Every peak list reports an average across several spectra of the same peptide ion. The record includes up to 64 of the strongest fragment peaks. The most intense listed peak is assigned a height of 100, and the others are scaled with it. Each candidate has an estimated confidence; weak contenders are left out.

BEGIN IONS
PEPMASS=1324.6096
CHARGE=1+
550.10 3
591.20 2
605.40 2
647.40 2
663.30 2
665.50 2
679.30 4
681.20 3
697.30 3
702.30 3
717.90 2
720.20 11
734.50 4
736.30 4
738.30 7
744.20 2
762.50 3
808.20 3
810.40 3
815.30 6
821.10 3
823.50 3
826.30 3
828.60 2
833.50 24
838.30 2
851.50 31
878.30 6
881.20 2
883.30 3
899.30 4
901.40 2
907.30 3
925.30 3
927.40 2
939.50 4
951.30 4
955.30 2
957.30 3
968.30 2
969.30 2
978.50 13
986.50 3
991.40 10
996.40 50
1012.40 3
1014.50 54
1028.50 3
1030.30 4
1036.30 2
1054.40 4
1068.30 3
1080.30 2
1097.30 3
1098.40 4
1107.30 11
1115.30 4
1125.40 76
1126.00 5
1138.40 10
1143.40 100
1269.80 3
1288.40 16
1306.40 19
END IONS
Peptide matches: {"DAFLGSFLYEY": 0.99}
PTMs: none | Chemical formula: C65H85N11O19 | Intensity explained: 66% | Backbone bonds with an ion: 5 of 10 | Organism: Bos taurus
Matched peaks: b7-H2O = 720.20, b8-H2O = 833.50, b8 = 851.50, y8 = 991.40, b9-H2O = 996.40, b9 = 1014.50, b10-H2O = 1125.40, y9 = 1138.40, b10 = 1143.40, precursor-H2O = 1306.40

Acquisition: The biological source of the sample is Bos taurus. The method of fragmentation was CID. MS2 resolution: low (0.5 m/z tolerance).